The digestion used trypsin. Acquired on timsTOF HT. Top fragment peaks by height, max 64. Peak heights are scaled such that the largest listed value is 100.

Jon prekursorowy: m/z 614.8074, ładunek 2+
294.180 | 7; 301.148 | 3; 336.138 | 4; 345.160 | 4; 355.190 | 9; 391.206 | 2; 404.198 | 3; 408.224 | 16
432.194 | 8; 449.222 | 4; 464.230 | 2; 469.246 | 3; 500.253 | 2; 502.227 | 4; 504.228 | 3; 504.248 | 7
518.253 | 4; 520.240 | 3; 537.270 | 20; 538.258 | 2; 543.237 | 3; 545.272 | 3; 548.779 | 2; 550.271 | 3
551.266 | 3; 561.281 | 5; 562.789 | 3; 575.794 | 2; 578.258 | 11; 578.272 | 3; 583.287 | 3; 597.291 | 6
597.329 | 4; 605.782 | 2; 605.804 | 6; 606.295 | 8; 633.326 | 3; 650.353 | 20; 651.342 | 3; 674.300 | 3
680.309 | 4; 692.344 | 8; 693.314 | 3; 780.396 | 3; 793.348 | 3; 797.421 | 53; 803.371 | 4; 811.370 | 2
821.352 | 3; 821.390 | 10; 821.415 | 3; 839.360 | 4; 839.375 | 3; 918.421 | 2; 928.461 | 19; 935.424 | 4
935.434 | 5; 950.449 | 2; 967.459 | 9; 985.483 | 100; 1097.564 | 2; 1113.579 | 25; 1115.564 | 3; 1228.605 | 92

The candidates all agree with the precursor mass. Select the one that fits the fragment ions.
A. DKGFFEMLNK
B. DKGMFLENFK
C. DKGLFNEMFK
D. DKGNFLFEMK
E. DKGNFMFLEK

Option B.

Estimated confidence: 99%
Matched peaks: 294.180 = y2, 301.148 = b3, 336.138 = internal GMF, 404.198 = a4, 408.224 = y3, 432.194 = b4, 449.222 = internal GMFL, 504.248 = internal FLEN, 520.240 = y4-NH3, 537.270 = y4, 548.779 = y9-NH3++, 605.804 = prec-H2O++, 606.295 = prec-NH3++, 633.326 = y5-NH3, 650.353 = y5, 692.344 = b6, 780.396 = y6-NH3, 797.421 = y6, 803.371 = b7-H2O, 821.390 = b7, 928.461 = y7, 935.434 = b8, 967.459 = y8-H2O, 985.483 = y8, 1113.579 = y9, 1228.605 = prec